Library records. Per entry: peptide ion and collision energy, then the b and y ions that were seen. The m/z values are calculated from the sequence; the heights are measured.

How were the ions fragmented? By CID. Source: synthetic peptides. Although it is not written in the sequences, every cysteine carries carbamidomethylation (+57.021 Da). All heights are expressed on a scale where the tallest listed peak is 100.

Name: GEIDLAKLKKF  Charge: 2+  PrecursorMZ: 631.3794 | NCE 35
	187.071 | 3.7 "b2"
	294.181 | 22.3 "y2"
	300.155 | 5.7 "b3"
	332.231 | 0.9 "y5^2"
	364.203 | 0.9 "b7^2"
	415.182 | 15.6 "b4"
	422.276 | 9.6 "y3"
	424.292 | 8.2 "y7^2"
	481.805 | 9.8 "y8^2"
	528.266 | 7.7 "b5"
	535.360 | 12.8 "y4"
	538.347 | 51.3 "y9^2"
	548.840 | 100.0 "b10^2"
	599.304 | 23.2 "b6"
	663.455 | 14.2 "y5"
	727.398 | 7.6 "b7"
	734.492 | 20.2 "y6"
	840.483 | 32.0 "b8"
	847.576 | 18.1 "y7"
	962.603 | 16.0 "y8"
	968.578 | 42.2 "b9"
	1075.687 | 3.9 "y9"
	1096.672 | 3.5 "b10"

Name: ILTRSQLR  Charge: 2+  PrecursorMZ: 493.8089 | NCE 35
	175.119 | 30.4 "y1"
	227.175 | 12.1 "b2"
	252.150 | 0.4 "y4^2"
	286.182 | 1.4 "b5^2"
	288.203 | 5.9 "y2"
	328.223 | 3.5 "b3"
	330.201 | 3.2 "y5^2"
	350.211 | 1.1 "b6^2"
	380.725 | 10.3 "y6^2"
	406.753 | 0.4 "b7^2"
	416.262 | 5.7 "y3"
	437.267 | 15.0 "y7^2"
	484.324 | 100.0 "b4"
	503.294 | 26.9 "y4"
	571.356 | 3.5 "b5"
	659.395 | 1.4 "y5"
	699.415 | 22.2 "b6"
	760.442 | 3.9 "y6"
	812.499 | 52.5 "b7"

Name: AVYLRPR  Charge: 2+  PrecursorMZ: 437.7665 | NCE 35
	171.113 | 14.8 "b2"
	175.119 | 16.8 "y1"
	271.182 | 12.2 "y4^2"
	272.172 | 45.1 "y2"
	302.184 | 0.5 "b5^2"
	334.176 | 19.4 "b3"
	352.714 | 100.0 "y5^2"
	402.248 | 32.7 "y6^2"
	428.273 | 29.9 "y3"
	447.260 | 2.2 "b4"
	541.357 | 26.4 "y4"
	603.361 | 32.9 "b5"
	700.414 | 11.9 "b6"
	704.420 | 51.3 "y5"
	803.489 | 1.1 "y6"

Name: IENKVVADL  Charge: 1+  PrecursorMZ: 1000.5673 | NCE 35
	357.177 | 4.3 "b3"
	417.234 | 0.2 "y4"
	485.272 | 29.0 "b4"
	584.340 | 57.5 "b5"
	644.398 | 5.7 "y6"
	683.409 | 100.0 "b6"
	754.446 | 86.2 "b7"
	758.441 | 26.9 "y7"
	869.473 | 100.0 "b8"
	887.483 | 13.2 "y8"

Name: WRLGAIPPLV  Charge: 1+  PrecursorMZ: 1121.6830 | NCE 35
	328.223 | 3.3 "y3"
	343.188 | 7.9 "b2"
	425.276 | 100.0 "y4"
	513.293 | 5.9 "b4"
	538.360 | 2.3 "y5"
	584.330 | 41.1 "b5"
	609.397 | 1.8 "y6"
	666.419 | 1.3 "y7"
	697.414 | 77.9 "b6"
	779.503 | 3.2 "y8"
	794.467 | 3.3 "b7"
	891.520 | 5.3 "b8"
	935.604 | 6.5 "y9"
	1004.604 | 54.1 "b9"

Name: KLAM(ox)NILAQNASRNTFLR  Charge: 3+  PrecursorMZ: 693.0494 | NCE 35
	218.139 | 0.1 "y3^2"
	242.186 | 2.5 "b2"
	288.203 | 2.1 "y2"
	313.223 | 2.1 "b3"
	344.197 | 0.7 "b6^2"
	403.735 | 0.6 "y6^2"
	435.271 | 1.8 "y3"
	436.257 | 1.1 "b8^2"
	447.251 | 2.3 "y7^2"
	460.259 | 2.0 "b4"
	482.770 | 1.2 "y8^2"
	500.286 | 1.2 "b9^2"
	536.319 | 3.2 "y4"
	539.791 | 3.7 "y9^2"
	557.308 | 2.6 "b10^2"
	574.302 | 2.7 "b5"
	592.826 | 4.8 "b11^2"
	603.821 | 6.8 "y10^2"
	636.342 | 5.2 "b12^2"
	639.339 | 24.8 "y11^2"
	650.362 | 6.7 "y5"
	687.386 | 13.3 "b6"
	695.881 | 7.5 "y12^2"
	714.393 | 2.7 "b13^2"
	752.423 | 22.0 "y13^2"
	771.414 | 1.1 "b14^2"
	800.470 | 5.3 "b7"
	806.463 | 0.5 "y6"
	809.445 | 41.9 "y14^2"
	821.938 | 3.2 "b15^2"
	871.507 | 4.9 "b8"
	882.962 | 25.3 "y15^2"
	893.495 | 1.1 "y7"
	895.473 | 4.7 "b16^2"
	918.481 | 100.0 "y16^2"
	952.015 | 14.3 "b17^2"
	964.532 | 0.9 "y8"
	975.023 | 99.5 "y17^2"
	999.566 | 2.1 "b9"
	1113.609 | 0.8 "b10"
	1184.646 | 0.3 "b11"
	1271.678 | 0.3 "b12"

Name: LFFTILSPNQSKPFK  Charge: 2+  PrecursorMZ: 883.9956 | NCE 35
	261.160 | 2.0 "b2"
	294.181 | 1.8 "y2"
	391.234 | 19.9 "y3"
	408.228 | 3.2 "b3"
	473.261 | 1.0 "y8^2"
	509.276 | 7.3 "b4"
	516.777 | 0.8 "y9^2"
	519.329 | 4.8 "y4"
	573.319 | 3.7 "y10^2"
	606.361 | 4.8 "y5"
	622.360 | 11.1 "b5"
	629.861 | 3.5 "y11^2"
	680.385 | 9.3 "y12^2"
	688.882 | 0.7 "b12^2"
	734.420 | 2.8 "y6"
	735.444 | 7.7 "b6"
	737.409 | 3.1 "b13^2"
	753.919 | 28.4 "y13^2"
	810.943 | 1.7 "b14^2"
	822.476 | 5.2 "b7"
	848.462 | 7.7 "y7"
	945.515 | 69.6 "y8"
	1032.547 | 100.0 "y9"
	1033.572 | 48.6 "b9"
	1145.631 | 79.5 "y10"
	1161.630 | 2.3 "b10"
	1248.662 | 3.6 "b11"
	1258.715 | 12.3 "y11"
	1359.763 | 7.2 "y12"
	1376.757 | 11.9 "b12"
	1473.810 | 0.3 "b13"
	1506.832 | 2.5 "y13"
	1620.878 | 2.2 "b14"
	1653.900 | 0.1 "y14"

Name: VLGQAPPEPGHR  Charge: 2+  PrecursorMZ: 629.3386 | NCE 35
	175.119 | 0.1 "y1"
	213.160 | 2.0 "b2"
	270.181 | 0.4 "b3"
	312.178 | 0.4 "y2"
	346.677 | 0.2 "y6^2"
	369.199 | 0.6 "y3"
	395.204 | 12.3 "y7^2"
	398.240 | 3.8 "b4"
	430.722 | 1.7 "y8^2"
	466.252 | 25.2 "y4"
	469.277 | 18.4 "b5"
	494.752 | 1.0 "y9^2"
	523.262 | 18.1 "y10^2"
	542.283 | 0.1 "b11^2"
	566.330 | 1.7 "b6"
	579.804 | 4.8 "y11^2"
	595.295 | 0.8 "y5"
	663.382 | 0.3 "b7"
	692.347 | 5.3 "y6"
	789.400 | 100.0 "y7"
	792.425 | 16.1 "b8"
	860.437 | 20.5 "y8"
	889.478 | 0.2 "b9"
	946.499 | 0.4 "b10"
	988.496 | 0.5 "y9"
	1045.517 | 4.0 "y10"
	1083.558 | 2.8 "b11"
	1158.601 | 0.1 "y11"